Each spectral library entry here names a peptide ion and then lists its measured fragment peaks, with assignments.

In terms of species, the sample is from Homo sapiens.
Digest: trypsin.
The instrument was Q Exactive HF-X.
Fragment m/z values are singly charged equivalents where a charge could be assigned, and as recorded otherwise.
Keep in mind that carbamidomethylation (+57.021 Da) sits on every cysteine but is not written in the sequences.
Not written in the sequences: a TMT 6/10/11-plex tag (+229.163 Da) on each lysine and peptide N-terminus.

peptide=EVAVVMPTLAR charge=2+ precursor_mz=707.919
BEGIN PEAKS
• 102.055   9 "Imm-E"
• 104.053   6 "Imm-M"
• 110.071   40
• 112.087   5 "Imm-R-NH3"
• 120.081   11
• 133.043   23
• 136.076   12
• 158.093   7 "y1-NH3"
• 171.113   6
• 173.150   8
• 175.119   38 "y1"
• 176.160   4
• 178.065   10
• 181.097   6
• 186.153   5
• 188.160   6
• 199.108   7
• 229.130   6 "y2-NH3"
• 230.170   100 "cleaved tag"
• 237.168   6
• 248.181   10
• 270.180   6 "int. VAV"
• 294.181   5
• 301.208   9
• 331.218   19 "a1"
• 343.251   6
• 358.232   5
• 359.213   36 "b1"
• 372.245   14
• 376.276   35
• 430.287   7 "a2"
• 458.281   15 "b2"
• 473.329   68
• 477.324   8
• 519.314   17
• 529.319   25 "b3"
• 540.314   10 "y5-NH3"
• 544.330   9
• 557.341   11 "y5"
• 572.326   13
• 602.352   11
• 615.368   7
• 620.362   16
• 628.388   33 "b4"
• 647.429   9
• 688.382   6 "y6"
• 697.444   5
• 721.411   5
• 727.456   39 "b5"
• 731.394   8
• 735.390   12
• 749.404   23
• 787.451   9 "y7"
• 835.460   6
• 858.497   19 "b6"
• 886.520   7 "y8"
• 909.435   8
• 957.557   19 "y9"
• 1056.625   18 "y10"
• 1185.667   5
• 1256.701   33
• 1259.710   42
• 1370.803   7
• 1414.834   91 "prec"
END PEAKS
Confidence: secure

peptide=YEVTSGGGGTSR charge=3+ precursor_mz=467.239
BEGIN PEAKS
• 102.055   3 "Imm-E"
• 110.071   100
• 111.068   3
• 112.087   4 "Imm-R-NH3"
• 115.050   2
• 115.086   2
• 116.070   2
• 158.092   5 "y1-NH3"
• 175.119   18 "y1"
• 214.579   2
• 216.098   2
• 230.119   2 "y5-H2O++"
• 230.170   19 "cleaved tag"
• 239.114   3
• 245.124   2 "y2-NH3"
• 249.098   2
• 255.109   2
• 262.151   2 "y2"
• 267.109   3
• 272.135   6
• 289.161   3
• 313.114   2
• 315.259   3
• 343.254   9
• 372.281   2
• 376.275   4
• 393.233   4 "b1"
• 400.194   2
• 400.276   56
• 411.096   2
• 417.220   2
• 420.220   3 "y4"
• 443.194   2
• 458.276   2
• 477.241   5 "y5"
• 485.365   31
• 487.225   2
• 494.282   3 "a2"
• 504.252   26
• 513.360   53
• 522.276   24 "b2"
• 534.262   6 "y6"
• 571.365   2
• 591.284   7 "y7"
• 593.350   3 "a3"
• 619.279   19
• 621.345   7 "b3"
• 622.424   4
• 650.418   12
• 678.316   5 "y8"
• 704.382   3 "b4-H2O"
• 731.316   2
• 748.322   7
• 749.324   16
• 777.432   7
• 780.464   3
• 833.540   4
• 849.358   3
• 886.383   8
• 895.491   5
• 933.555   36
• 1005.586   2
• 1241.791   2
• 1398.927   4
END PEAKS
Confidence: secure

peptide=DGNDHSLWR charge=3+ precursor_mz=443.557
BEGIN PEAKS
• 102.055   9
• 110.071   85 "Imm-H"
• 112.087   5 "Imm-R-NH3"
• 115.087   4
• 116.071   5
• 120.081   7
• 136.076   9
• 155.126   4
• 158.092   12 "y1-NH3"
• 159.092   12 "Imm-W"
• 159.133   3
• 173.150   7
• 175.119   47 "y1"
• 175.156   4
• 176.160   4
• 188.160   5
• 213.087   4
• 213.676   9
• 225.637   6
• 230.170   100 "cleaved tag"
• 234.150   21
• 247.197   3
• 248.148   7
• 248.181   11
• 301.207   12
• 317.204   4 "a1"
• 330.233   7
• 344.172   8 "y2-NH3"
• 358.229   24
• 361.198   19 "y2"
• 361.675   4
• 367.229   10
• 373.255   3
• 376.276   19
• 380.232   4
• 386.260   3
• 414.291   14
• 447.313   8
• 473.328   23
• 474.282   6 "y3"
• 480.313   4
• 490.240   6
• 495.288   9
• 516.262   7 "b3"
• 561.314   24 "y4"
• 586.412   8
• 588.355   7
• 624.330   6
• 631.289   20 "b4"
• 698.375   4 "y5"
• 702.320   7
• 727.440   26
• 728.485   8
• 731.494   7
• 740.353   8
• 837.370   3 "b6-H2O"
• 1146.609   5
• 1156.677   5
• 1169.619   6
• 1169.692   7
• 1172.630   6
• 1173.709   7
• 1295.753   3
• 1460.893   32
END PEAKS
Confidence: secure

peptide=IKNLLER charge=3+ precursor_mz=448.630
BEGIN PEAKS
• 102.055   10 "Imm-E"
• 110.071   7
• 112.087   5 "Imm-R-NH3"
• 115.086   2
• 116.071   4
• 120.081   5
• 158.092   7 "y1-NH3"
• 173.150   3
• 175.119   41 "y1"
• 213.203   9
• 230.170   24 "cleaved tag"
• 248.181   3
• 269.124   4
• 280.220   2
• 287.135   2 "y2-NH3"
• 304.160   5 "y2"
• 315.259   4 "a1"
• 343.253   5 "b1"
• 350.759   3 "b2++"
• 376.275   5
• 414.291   8
• 451.745   2
• 482.625   3
• 485.328   20
• 522.266   4
• 547.283   8
• 557.860   4
• 587.428   3
• 598.412   9
• 644.371   2 "y5"
• 661.340   3
• 669.450   3
• 676.325   4
• 747.362   2
• 791.451   9
• 814.555   21 "b3"
• 899.643   17 "a4"
• 919.493   8
• 927.638   22 "b4"
• 986.625   3
• 1001.630   7 "y6"
• 1012.729   5 "a5"
• 1027.622   3
• 1029.616   3
• 1031.525   3
• 1031.624   4
• 1033.645   6
• 1035.638   3
• 1040.724   9 "b5"
• 1044.748   2
• 1049.536   7
• 1141.769   3 "a6"
• 1142.749   19
• 1160.569   2
• 1169.772   7 "b6"
• 1171.730   4
• 1187.753   87
• 1201.698   5
• 1204.705   2
• 1216.752   3
• 1286.838   3
• 1343.876   100 "prec"
• 1358.823   23
• 1427.846   2
END PEAKS
Confidence: probable
Other contenders: LKNLLER, outside chance

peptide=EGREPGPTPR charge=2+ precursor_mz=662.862
BEGIN PEAKS
• 110.071   2
• 112.087   3 "Imm-R-NH3"
• 136.076   1
• 175.119   7 "y1"
• 175.157   3
• 212.140   2
• 230.170   5 "cleaved tag"
• 255.145   4 "y2-NH3"
• 272.172   5 "y2"
• 331.219   1 "a1"
• 359.214   2 "b1"
• 401.456   1
• 416.235   1 "b2"
• 461.746   1
• 484.233   1
• 488.249   1
• 516.247   2
• 527.281   1 "b8++"
• 530.314   4
• 562.801   2
• 572.335   3 "b3"
• 575.787   2
• 580.322   3
• 585.284   2
• 610.835   2
• 624.347   16 "y6"
• 632.337   5
• 640.850   11
• 641.321   2
• 645.344   2
• 653.857   7 "prec-H2O++"
• 657.345   2
• 673.385   5 "a4"
• 684.352   3 "b4-NH3"
• 701.379   4 "b4"
• 753.389   1 "y7"
• 838.426   1 "b6-NH3"
• 966.511   11 "y9"
• 1012.492   1
• 1108.563   2
• 1151.567   6
• 1168.601   3
• 1168.619   12
• 1264.617   1
• 1264.686   14
• 1282.696   8
• 1307.695   52
• 1324.719   100 "prec"
END PEAKS
Confidence: secure